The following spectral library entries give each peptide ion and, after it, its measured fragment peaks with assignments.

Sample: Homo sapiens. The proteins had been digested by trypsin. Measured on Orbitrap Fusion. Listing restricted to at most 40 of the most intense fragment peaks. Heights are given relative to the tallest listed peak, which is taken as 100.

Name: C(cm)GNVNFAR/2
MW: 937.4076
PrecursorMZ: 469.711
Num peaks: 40
110.071 24
120.081 17 Imm-F
129.102 39
130.086 18
134.027 41 a1+
136.076 66
147.113 24
158.093 23 y1-NH3+
169.134 12
173.470 90
175.119 85 y1+
191.049 21 a2+
201.033 17 b2-H2O+
219.044 25 b2+
237.136 14
246.157 24 y2+
249.160 35
315.077 17 b3-H2O+
333.088 29 b3+
369.124 12
393.227 39 y3+
446.274 14
460.723 13
486.305 20
488.180 26
490.246 25 y4-NH3+
507.272 100 y4+
517.256 13
580.315 15
601.267 21
606.341 43 y5+
616.326 13
624.302 13
662.352 85
666.325 12
720.381 29 y6+
777.407 19 y7+
788.376 14
825.397 39
840.510 18
Certainty: very strong

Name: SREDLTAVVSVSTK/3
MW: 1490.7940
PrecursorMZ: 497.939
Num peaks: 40
110.072 9
120.082 8
129.102 20 y1-H2O+
130.087 8 y1-NH3+
136.076 34
143.118 8 internal AV-CO
147.113 14 y1+
171.114 8 internal AV
171.149 9
173.129 19
175.119 15
187.108 12 internal VS
199.181 53
201.124 10
227.176 16
248.161 20 y2+
335.195 29 y3+
364.193 11
378.191 13 b7-H2O++
434.263 21 y4+
460.246 19
488.214 40 b4+
521.297 69 y5+
573.329 10
601.298 28 b5+
620.367 86 y6+
667.347 20
684.338 34 b6-H2O+
686.418 8
702.348 29 b6+
719.432 25 y7+
745.393 21 a7+
755.405 23
768.394 100
773.386 89 b7+
790.473 22 y8+
794.357 27
844.462 11 a8+
872.456 25 b8+
881.468 13
Certainty: very strong

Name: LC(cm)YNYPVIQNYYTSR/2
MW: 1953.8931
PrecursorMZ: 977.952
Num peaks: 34
112.596 5
114.409 7
136.076 18 Imm-Y
150.092 7
157.387 8
161.847 7
173.495 63
190.460 8
195.737 9
247.110 11 a2+
250.119 12 internal YN-CO
275.110 12 b2+
278.115 13 internal YN
281.453 8
367.428 9
427.189 11
439.126 18
482.031 10
482.121 18
526.264 10 y4+
552.219 21 b4+
586.352 11
620.823 12 y10++
707.306 11
715.286 13 b5+
803.370 17 y6+
870.476 20
904.448 11
931.434 21 y7+
1044.529 19 y8+
1082.589 13
1131.429 10
1221.576 12
1240.640 100 y10+
Certainty: very strong

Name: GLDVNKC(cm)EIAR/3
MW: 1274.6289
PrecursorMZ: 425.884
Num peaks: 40
120.081 20
129.102 44
130.086 11
136.076 9
143.118 100 a2+
147.113 13
171.113 19 b2+
173.490 27
175.119 23 y1+
187.108 51 internal DV-CO
201.124 8
209.093 8
215.103 8 internal DV
215.139 7
226.119 17
230.078 13
244.165 7
246.157 11 y2+
274.189 9
305.130 9
319.113 10
322.156 8
359.242 13 y3+
389.201 10 y6++
394.195 12
403.232 8
437.710 8 y7-NH3++
446.223 15 y7++
488.285 21 y4+
500.286 20
501.282 10
544.761 9 y9-NH3++
553.274 16 y9++
613.382 13
649.302 67 y5+
726.469 13
749.336 8
777.398 23 y6+
874.411 9 y7-NH3+
891.441 29 y7+
Certainty: very strong

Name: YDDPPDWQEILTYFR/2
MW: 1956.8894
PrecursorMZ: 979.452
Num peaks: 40
136.075 17 Imm-Y
149.003 7
149.027 10
149.041 4
173.414 4
173.439 6
173.459 19
173.515 6
173.536 5
175.119 5 y1+
185.093 5 internal DP-CO
213.088 5 internal DP
279.098 3 b2+
288.203 5
299.523 3
310.142 6 internal DPP
322.187 5 y2+
394.126 10 b3+
485.254 7 y3+
491.179 4 b4+
586.303 10 y4+
648.832 4
699.384 12 y5+
734.365 6 y11++
734.872 8 y11++ isotope
774.403 4
774.888 5
782.898 58 y12++
783.399 100 y12++ isotope
812.471 8 y6+
851.461 10
941.510 16 y7+
1040.530 4
1069.579 6 y8+
1070.580 8 y8+ isotope
1255.676 4
1256.670 5
1371.695 4
1467.725 7 y11+
1468.741 8
Certainty: very strong